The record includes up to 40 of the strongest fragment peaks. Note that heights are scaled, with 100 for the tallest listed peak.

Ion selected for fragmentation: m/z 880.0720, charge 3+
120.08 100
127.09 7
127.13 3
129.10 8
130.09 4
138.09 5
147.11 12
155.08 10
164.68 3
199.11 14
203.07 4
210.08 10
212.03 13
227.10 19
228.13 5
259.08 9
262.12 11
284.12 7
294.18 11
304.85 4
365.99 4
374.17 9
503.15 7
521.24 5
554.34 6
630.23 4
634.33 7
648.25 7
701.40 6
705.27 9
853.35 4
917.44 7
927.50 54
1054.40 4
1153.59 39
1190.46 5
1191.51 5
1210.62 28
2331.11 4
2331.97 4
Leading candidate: EM[Oxidation]E[Methyl]DLGFSDFNLGPEPEFFLFK
Confidence: 20%
Other contenders: EM[Oxidation]ED[Methyl]LGFSDFNLGPEPEFFLFK (10%)
Precursor neutral mass: 2637.194 Da
Labelled peaks (best match):
120.08,Imm-F
127.09,internal GP-CO
129.10,y1-H2O
130.09,y1-NH3
147.11,y1
155.08,internal GP
199.11,internal PE-CO
203.07,internal SD
227.10,internal PE
228.13,internal NL
259.08,b2-H2O
262.12,internal FN
284.12,internal GPE
294.18,y2
521.24,internal PEFF
554.34,y4
630.23,b5-H2O
634.33,internal PEFFL
648.25,b5
701.40,y5
705.27,b6
927.50,y7
1054.40,b9
1153.59,y9
1210.62,y10

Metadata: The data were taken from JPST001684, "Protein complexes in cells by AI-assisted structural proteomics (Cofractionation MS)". The specimen is from Bacillus subtilis subsp. subtilis str. 168. The digestion used trypsin. MS/MS acquired on Q Exactive.